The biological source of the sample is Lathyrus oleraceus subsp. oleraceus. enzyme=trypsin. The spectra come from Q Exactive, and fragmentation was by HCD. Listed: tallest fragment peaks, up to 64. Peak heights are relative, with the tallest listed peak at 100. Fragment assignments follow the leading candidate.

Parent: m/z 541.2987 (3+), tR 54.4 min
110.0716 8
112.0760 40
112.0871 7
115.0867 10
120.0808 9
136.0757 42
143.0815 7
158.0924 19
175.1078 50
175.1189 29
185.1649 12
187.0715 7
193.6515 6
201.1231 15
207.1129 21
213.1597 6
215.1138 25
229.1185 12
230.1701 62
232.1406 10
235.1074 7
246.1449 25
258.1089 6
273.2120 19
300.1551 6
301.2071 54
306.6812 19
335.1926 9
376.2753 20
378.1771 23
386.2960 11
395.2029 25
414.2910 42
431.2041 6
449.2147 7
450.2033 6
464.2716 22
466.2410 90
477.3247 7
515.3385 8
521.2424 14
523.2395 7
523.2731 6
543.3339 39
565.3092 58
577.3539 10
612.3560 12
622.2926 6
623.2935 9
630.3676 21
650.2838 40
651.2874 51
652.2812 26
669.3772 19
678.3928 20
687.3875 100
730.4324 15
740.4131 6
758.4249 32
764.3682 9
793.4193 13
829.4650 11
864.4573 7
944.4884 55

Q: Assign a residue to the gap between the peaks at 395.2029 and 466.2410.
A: The residue matching the gap of 71.0381 is alanine (A), residue mass 71.0371.

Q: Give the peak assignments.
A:
ion	m/z
R-17 immonium	112.09
AA-28 internal	115.09
Y immonium	136.08
AA internal	143.08
y1-17	158.09
y1	175.12
LV-28 internal	185.16
AD internal	187.07
DL-28 internal	201.12
AY-28 internal	207.11
LV internal	213.16
y2-17	215.11
DL internal	229.12
tag ion	230.17
y2	232.14
AY internal	235.11
AAD internal	258.11
a1	273.21
ADL internal	300.16
b1	301.21
y3-17	378.18
a2	386.30
y3	395.20
b2	414.29
y4-17	449.21
y4	466.24
a3	515.34
b3	543.33
y5	565.31
b4-18	612.36
b4	630.37
b5-18	669.38
y6	678.39
b5	687.39
a6	730.43
b6-18	740.41
b6	758.42
y7	793.42
b7	829.47
y8	864.46
b8	944.49

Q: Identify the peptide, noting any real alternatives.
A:
  [+229.1629]-AIESGAADLVAYGR, probability 0.99

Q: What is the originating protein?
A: 12-oxophytodienoate reductase 1 (KIW84_060012, A0A9D4VYV4, Pisum sativum), residues 314 to 327.

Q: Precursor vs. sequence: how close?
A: The calculated m/z equals 541.2964; accordingly, the error equals +4.2 ppm.

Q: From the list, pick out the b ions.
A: b1, b2, b3, b4, b5, b6, b7 and b8.